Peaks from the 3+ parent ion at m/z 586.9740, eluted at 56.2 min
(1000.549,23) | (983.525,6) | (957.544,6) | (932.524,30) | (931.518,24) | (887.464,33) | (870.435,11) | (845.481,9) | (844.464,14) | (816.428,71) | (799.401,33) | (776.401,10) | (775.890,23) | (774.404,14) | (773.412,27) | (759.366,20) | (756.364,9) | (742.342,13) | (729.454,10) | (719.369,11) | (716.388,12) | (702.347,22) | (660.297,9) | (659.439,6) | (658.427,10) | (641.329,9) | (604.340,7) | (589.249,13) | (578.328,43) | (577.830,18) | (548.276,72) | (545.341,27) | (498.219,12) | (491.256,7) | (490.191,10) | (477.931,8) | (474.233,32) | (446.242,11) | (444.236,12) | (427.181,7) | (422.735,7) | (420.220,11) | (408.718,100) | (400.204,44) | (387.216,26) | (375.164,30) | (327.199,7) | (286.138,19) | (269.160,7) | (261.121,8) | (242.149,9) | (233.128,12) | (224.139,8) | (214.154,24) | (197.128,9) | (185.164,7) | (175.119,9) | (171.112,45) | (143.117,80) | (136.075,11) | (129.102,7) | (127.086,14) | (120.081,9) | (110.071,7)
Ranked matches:
* GLDPYNVLAPK[Carbamyl]GASGTR (probable)
Formula: C76H123N23O25 | Calculated mass: 1757.9060 Da | Share of listed intensity explained: 60% | Bonds covered: 10 of 16 | Protein: Cytochrome c oxidase subunit 5B, mitochondrial (COX5B, P10606) | Neutral mass: 1757.900 Da
Fragment ions: imm Y at 136.075, a2 at 143.117, b2 at 171.112, y1 at 175.119, PY-CO internal at 233.128, PY internal at 261.121, PK[Carbamyl] internal at 269.160, b3 at 286.138, NVL internal at 327.199, PYN internal at 375.164, y8-NH3^2+ at 400.204, y8^2+ at 408.718, y4 at 420.220, y9^2+ at 444.236, y5-NH3 at 474.233, DPYN internal at 490.191, y5 at 491.256, y6 at 548.276, b6 at 660.297, y7-NH3 at 702.347, b7-NH3 at 742.342, b7 at 759.366, y8-NH3 at 799.401, y8 at 816.428, y9-NH3 at 870.435, y9 at 887.464, y10-NH3 at 983.525, y10 at 1000.549

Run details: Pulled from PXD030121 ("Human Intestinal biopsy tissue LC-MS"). The biological material was derived from Homo sapiens. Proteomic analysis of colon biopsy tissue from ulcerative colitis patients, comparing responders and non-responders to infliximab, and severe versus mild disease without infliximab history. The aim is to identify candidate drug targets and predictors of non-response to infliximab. Recorded for this sample: material: colon biopsy tissue; clinical group: severe ulcerative colitis; treatment: none (no infliximab history). The peptides come from proteins digested with trypsin. These are HCD spectra acquired on Orbitrap Exploris 480.